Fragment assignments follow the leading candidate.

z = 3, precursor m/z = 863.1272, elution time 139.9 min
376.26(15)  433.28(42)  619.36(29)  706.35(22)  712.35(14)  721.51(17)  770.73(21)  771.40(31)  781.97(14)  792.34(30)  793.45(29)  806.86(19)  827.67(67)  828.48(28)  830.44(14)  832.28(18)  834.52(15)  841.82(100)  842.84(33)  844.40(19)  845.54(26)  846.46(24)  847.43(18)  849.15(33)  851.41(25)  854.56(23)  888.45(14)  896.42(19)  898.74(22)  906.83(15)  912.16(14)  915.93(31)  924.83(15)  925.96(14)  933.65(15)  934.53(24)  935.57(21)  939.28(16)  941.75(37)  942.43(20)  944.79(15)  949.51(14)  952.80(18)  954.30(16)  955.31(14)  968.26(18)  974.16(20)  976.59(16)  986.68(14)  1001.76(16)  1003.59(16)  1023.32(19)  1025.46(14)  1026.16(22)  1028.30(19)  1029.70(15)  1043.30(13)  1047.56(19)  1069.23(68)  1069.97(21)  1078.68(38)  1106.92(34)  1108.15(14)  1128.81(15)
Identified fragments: 376.26 y1 | 433.28 y2 | 619.36 y3 | 706.35 y4 | 721.51 b11++ or b5 | 771.40 b12++ | 792.34 b6 | 827.67 b13++ | 898.74 y12++ | 934.53 y5 | 941.75 b14++ | 1043.30 y15++ | 1047.56 y6 | 1069.23 b16-H2O++ | 1106.92 b17++
Peptide call: [+229.1629]-SVSAFAPIC[+125.0477]NPVLC[+125.0477]SWGK[+229.1629] (near certain, 99%)
Calculated monoisotopic mass: 2586.3380 Da; Precursor mass error: +8.4 ppm; Matched intensity: 31%; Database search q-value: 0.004; Protein match: S-formylglutathione hydrolase (Esd, Q9R0P3); Residues: 168-185; Protein's organism: Mus musculus; Order not fixed by the main ion series: S1-S3, A4-A6, P7-V12

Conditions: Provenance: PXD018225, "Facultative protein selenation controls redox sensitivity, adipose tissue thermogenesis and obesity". Organism: Mus musculus. Digested with trypsin. Acquisition details: instrument LTQ Orbitrap Velos, fragmentation CID. The fragment scans are low resolution (about ±0.5 m/z).